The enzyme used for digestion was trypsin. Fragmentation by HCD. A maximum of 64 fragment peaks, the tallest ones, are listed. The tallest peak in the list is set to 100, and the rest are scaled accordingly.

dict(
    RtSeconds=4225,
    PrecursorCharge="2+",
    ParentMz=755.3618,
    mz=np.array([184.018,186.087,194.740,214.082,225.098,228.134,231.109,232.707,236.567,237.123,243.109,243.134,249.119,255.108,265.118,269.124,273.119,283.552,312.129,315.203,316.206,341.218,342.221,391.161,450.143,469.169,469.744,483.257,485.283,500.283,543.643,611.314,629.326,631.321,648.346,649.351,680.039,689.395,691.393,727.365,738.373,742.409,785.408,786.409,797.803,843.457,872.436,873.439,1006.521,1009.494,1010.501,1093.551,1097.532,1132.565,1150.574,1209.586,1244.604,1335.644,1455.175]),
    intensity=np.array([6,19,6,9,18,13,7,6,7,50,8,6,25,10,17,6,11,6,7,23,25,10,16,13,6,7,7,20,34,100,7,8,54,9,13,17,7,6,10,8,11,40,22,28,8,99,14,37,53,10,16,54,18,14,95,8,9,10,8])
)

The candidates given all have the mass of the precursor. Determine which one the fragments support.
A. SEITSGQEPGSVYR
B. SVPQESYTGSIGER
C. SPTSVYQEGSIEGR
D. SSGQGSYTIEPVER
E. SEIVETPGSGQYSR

Pick D, SSGQGSYTIEPVER.

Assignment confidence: very high, 99%
Annotation: 500.283 [y4], 629.326 [y5], 742.409 [y6], 843.457 [y7], 1006.521 [y8], 1093.551 [y9], 1150.574 [y10], 1335.644 [y12], 483.257 [y4-17], 611.314 [y5-18], 1132.565 [y10-18], 214.082 [b3-18], 186.087 [int. GQ], 237.123 [int. YT-28], 243.109 [int. GQG], 243.134 [int. IE], 255.108 [int. SGQ-18], 265.118 [int. YT], 273.119 [int. SGQ]